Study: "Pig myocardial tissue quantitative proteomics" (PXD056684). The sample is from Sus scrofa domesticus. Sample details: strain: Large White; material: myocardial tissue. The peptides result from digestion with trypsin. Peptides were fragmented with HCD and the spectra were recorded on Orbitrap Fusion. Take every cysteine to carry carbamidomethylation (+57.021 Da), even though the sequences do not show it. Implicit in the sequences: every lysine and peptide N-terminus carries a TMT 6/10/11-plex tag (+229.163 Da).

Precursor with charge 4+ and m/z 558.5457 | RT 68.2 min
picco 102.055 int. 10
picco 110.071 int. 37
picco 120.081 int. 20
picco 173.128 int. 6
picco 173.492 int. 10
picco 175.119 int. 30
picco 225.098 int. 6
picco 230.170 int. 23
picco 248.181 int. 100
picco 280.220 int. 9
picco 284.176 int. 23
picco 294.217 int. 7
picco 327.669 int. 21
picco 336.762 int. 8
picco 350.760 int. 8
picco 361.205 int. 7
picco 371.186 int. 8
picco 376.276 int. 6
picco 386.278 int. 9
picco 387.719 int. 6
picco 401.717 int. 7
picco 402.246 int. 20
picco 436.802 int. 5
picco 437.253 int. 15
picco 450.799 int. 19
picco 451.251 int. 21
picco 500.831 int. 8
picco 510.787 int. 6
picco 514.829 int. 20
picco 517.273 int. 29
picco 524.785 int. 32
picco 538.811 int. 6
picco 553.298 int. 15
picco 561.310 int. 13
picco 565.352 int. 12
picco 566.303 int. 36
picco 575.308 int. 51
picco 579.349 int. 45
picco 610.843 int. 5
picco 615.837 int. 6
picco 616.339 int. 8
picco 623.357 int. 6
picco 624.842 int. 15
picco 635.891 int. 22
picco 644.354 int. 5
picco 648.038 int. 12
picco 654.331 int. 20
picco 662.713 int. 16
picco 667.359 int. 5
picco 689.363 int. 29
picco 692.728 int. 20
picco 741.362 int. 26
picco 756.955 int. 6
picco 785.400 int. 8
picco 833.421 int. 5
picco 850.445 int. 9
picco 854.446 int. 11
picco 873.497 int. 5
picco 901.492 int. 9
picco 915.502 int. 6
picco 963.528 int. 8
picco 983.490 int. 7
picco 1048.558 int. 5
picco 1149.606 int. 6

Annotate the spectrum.
ion	m/z
y1	175.119
y3	402.246
y4	517.273
y5	654.331
y5++	327.669
y6	741.362
y6++	371.186
y7	854.446
y8	983.490
b3	644.354
b5++	401.717
b6	901.492
b6++	451.251
b7	1048.558
b7++	524.785
b8	1149.606
b8++	575.308
b9++	624.842
b10++	689.363
b5-NH3	785.400
b8-H2O++	566.303
b9-H2O++	615.837
a6	873.497
internal SH	225.098
immonium E	102.055
immonium H	110.071
immonium F	120.081
intact tag	230.170
b9-H2O++ M+1	616.339

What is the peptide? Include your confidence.
ERESAVFTVELSHDNIR
Confidence in the match: confident

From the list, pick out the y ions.
y1, y3, y4, y5, y6, y7 and y8.

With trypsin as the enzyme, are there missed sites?
Count: 1. Location: after R2.

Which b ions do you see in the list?
b3, b5, b6, b7, b8, b9 and b10.